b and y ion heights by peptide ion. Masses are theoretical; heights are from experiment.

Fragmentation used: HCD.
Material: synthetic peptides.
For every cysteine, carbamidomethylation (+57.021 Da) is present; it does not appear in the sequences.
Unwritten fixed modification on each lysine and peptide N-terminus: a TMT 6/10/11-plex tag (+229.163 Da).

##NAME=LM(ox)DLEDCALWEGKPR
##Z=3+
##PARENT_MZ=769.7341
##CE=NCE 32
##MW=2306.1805
# m/z,I(rel),ion
175.12,110,y1+
272.17,200,y2+
315.22,30,y3++
343.25,270,b1+
343.73,480,y4++
408.25,50,y5++
490.29,20,b2+
501.29,270,y6++
557.83,120,y7++
593.35,90,y8++
605.32,250,b3+
629.43,30,y3+
673.37,999,y9++
686.45,290,y4+
718.40,170,b4+
730.88,230,y10++
795.40,80,y11++
815.49,310,y5+
847.44,120,b5+
851.94,669,y12++
909.46,150,y13++
962.47,320,b6+
982.97,80,y14++
1001.57,390,y6+
1018.52,90,b13++
1067.04,60,b14++
1114.66,140,y7+
1122.50,60,b7+
1185.69,60,y8+
1193.54,180,b8+
1306.62,120,b9+
1345.72,40,y9+
1460.75,30,y10+
1589.79,30,y11+
1621.74,20,b11+

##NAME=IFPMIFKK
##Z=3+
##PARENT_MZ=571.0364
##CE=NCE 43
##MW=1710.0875
# m/z,I(rel),ion
343.25,999,b1+
367.27,50,y2++
376.28,400,y1+
440.80,120,y3++
490.32,599,b2+
497.35,110,y4++
562.87,80,y5++
587.38,40,b3+
611.39,779,y6++
668.42,40,b7++
684.93,410,y7++
718.42,130,b4+
733.53,90,y2+
831.50,70,b5+
880.60,130,y3+
978.57,30,b6+
993.69,40,y4+
1124.73,50,y5+
1221.78,90,y6+
1368.85,20,y7+

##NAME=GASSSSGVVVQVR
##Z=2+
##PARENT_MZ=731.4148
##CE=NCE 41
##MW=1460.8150
# m/z,I(rel),ion
175.12,789,y1+
274.19,120,y2+
287.19,290,b1+
358.23,250,b2+
402.25,120,y3+
445.26,160,b3+
501.31,110,y4+
532.29,160,b4+
600.38,70,y5+
619.32,130,b5+
699.45,20,y6+
706.36,150,b6+
756.47,120,y7+
763.38,999,b7+
843.50,110,y8+
862.45,989,b8+
930.54,130,y9+
961.52,559,b9+
1017.57,130,y10+
1060.58,170,b10+
1104.60,170,y11+
1175.64,90,y12+
1188.64,70,b11+

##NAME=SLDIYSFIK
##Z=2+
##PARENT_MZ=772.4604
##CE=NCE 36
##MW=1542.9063
# m/z,I(rel),ion
317.20,230,b1+
376.28,490,y1+
430.29,120,b2+
489.36,200,y2+
545.31,999,b3+
636.43,170,y3+
658.40,310,b4+
723.46,290,y4+
821.46,210,b5+
886.52,320,y5+
908.49,170,b6+
999.61,300,y6+
1055.56,160,b7+
1114.63,120,y7+
1168.65,130,b8+
1227.72,80,y8+

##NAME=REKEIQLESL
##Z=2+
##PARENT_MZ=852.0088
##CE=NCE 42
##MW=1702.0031
# m/z,I(rel),ion
132.10,140,y1+
219.13,160,y2+
386.27,170,b1+
515.31,110,b2+
557.85,330,b5++
621.88,999,b6++
678.42,210,b7++
742.95,250,b8++
786.46,50,b9++
1001.61,80,b4+
1114.70,50,b5+
1242.76,70,b6+

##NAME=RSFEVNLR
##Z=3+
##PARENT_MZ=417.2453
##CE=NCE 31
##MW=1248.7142
# m/z,I(rel),ion
175.12,689,y1+
193.64,140,b1++
237.16,80,b2++
288.20,130,y2+
375.21,420,b4++
402.25,470,y3+
424.75,250,b5++
481.77,999,b6++
501.31,549,y4+
538.31,220,b7++
630.36,290,y5+
749.41,90,b4+
777.43,170,y6+
848.48,70,b5+
864.46,160,y7+
962.53,150,b6+